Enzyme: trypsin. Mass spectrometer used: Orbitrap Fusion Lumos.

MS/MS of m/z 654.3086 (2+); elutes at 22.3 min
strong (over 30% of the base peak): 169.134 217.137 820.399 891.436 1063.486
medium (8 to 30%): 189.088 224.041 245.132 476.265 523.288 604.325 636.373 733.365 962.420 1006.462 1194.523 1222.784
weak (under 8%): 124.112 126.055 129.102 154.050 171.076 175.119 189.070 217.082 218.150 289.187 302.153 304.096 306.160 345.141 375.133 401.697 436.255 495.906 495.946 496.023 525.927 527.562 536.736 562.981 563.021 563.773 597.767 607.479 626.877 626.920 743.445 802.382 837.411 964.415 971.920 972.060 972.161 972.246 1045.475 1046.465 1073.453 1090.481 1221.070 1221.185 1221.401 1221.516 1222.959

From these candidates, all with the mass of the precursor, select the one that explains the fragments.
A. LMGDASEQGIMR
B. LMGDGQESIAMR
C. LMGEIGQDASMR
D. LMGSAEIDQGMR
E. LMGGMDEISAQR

Choose A, LMGDASEQGIMR.

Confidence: confident
Marked peaks: 175.119 is y1 +R | 306.160 is y2 +M | 476.265 is y4 +GI | 604.325 is y5 +Q | 733.365 is y6 +E | 820.399 is y7 +S | 891.436 is y8 +A | 1006.462 is y9 +D | 1063.486 is y10 +G | 1194.523 is y11 +M | 597.767 is y11^2 | 245.132 is b2 +LM | 302.153 is b3 +G | 802.382 is y7-H2O | 401.697 is y7-H2O^2 | 1045.475 is y10-H2O | 1046.465 is y10-NH3 | 217.137 is a2 | 189.070 is internal MG | 189.088 is internal SE-CO | 217.082 is internal SE | 304.096 is internal MGD | 345.141 is internal SEQ | 375.133 is internal MGDA